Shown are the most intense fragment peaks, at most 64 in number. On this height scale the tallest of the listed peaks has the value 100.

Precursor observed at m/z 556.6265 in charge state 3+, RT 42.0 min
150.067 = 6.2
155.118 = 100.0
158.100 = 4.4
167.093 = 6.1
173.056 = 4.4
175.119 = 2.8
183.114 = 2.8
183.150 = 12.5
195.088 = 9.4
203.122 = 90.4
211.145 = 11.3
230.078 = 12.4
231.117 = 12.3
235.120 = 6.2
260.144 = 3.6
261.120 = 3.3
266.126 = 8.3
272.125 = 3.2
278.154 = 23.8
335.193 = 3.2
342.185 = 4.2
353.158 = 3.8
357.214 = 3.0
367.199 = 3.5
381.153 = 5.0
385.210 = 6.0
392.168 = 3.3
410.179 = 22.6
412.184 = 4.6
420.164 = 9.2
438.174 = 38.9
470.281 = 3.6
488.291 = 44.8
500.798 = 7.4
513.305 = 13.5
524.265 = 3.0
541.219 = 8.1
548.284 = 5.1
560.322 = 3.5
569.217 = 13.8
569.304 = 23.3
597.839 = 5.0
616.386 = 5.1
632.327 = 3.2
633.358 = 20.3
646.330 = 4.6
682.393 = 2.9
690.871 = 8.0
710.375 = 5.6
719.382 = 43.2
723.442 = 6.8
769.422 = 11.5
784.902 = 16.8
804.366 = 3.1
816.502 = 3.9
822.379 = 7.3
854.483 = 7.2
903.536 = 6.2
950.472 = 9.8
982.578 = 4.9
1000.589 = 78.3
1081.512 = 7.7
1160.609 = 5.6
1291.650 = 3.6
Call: VMGN[Deamidated]AGHPSSLKPIMK
How sure: confident
Formula: C72H122N20O21S2; Mass error: +2.5 ppm; Share of listed intensity explained: 58%; Bonds covered: 11 of 15; Measured neutral mass: 1666.858 Da
Matched peaks:
150.067 = 6.2 ?
155.118 = 100.0 ?
158.100 = 4.4 ?
167.093 = 6.1 int. GH-28
173.056 = 4.4 int. GN[Deamidated]
175.119 = 2.8 ?
183.114 = 2.8 ?
183.150 = 12.5 int. PI-28
195.088 = 9.4 int. GH
203.122 = 90.4 a2
211.145 = 11.3 int. PI
230.078 = 12.4 ?
231.117 = 12.3 b2
235.120 = 6.2 int. HP
260.144 = 3.6 a3
261.120 = 3.3 ?
266.126 = 8.3 int. AGH
272.125 = 3.2 int. PSS
278.154 = 23.8 y2
335.193 = 3.2 ?
342.185 = 4.2 int. PIM
353.158 = 3.8 ?
357.214 = 3.0 ?
367.199 = 3.5 ?
381.153 = 5.0 int. N[Deamidated]AGH
385.210 = 6.0 int. PSSL
392.168 = 3.3 ?
410.179 = 22.6 ?
412.184 = 4.6 ?
420.164 = 9.2 ?
438.174 = 38.9 ?
470.281 = 3.6 y4-18
488.291 = 44.8 y4
500.798 = 7.4 y9^2
513.305 = 13.5 int. PSSLK
524.265 = 3.0 ?
541.219 = 8.1 ?
548.284 = 5.1 ?
560.322 = 3.5 y10-18^2
569.217 = 13.8 ?
569.304 = 23.3 ?
597.839 = 5.0 y11^2
616.386 = 5.1 y5
632.327 = 3.2 ?
633.358 = 20.3 y12^2
646.330 = 4.6 ?
682.393 = 2.9 ?
690.871 = 8.0 y13^2
710.375 = 5.6 y14-18^2
719.382 = 43.2 y14^2
723.442 = 6.8 ?
769.422 = 11.5 ?
784.902 = 16.8 y15^2
804.366 = 3.1 ?
816.502 = 3.9 y7
822.379 = 7.3 ?
854.483 = 7.2 ?
903.536 = 6.2 y8
950.472 = 9.8 ?
982.578 = 4.9 y9-18
1000.589 = 78.3 y9
1081.512 = 7.7 ?
1160.609 = 5.6 ?
1291.650 = 3.6 ?

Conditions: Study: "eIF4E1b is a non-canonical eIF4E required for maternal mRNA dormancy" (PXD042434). Sample: Danio rerio. The enzyme used for digestion was trypsin. Acquired with HCD fragmentation.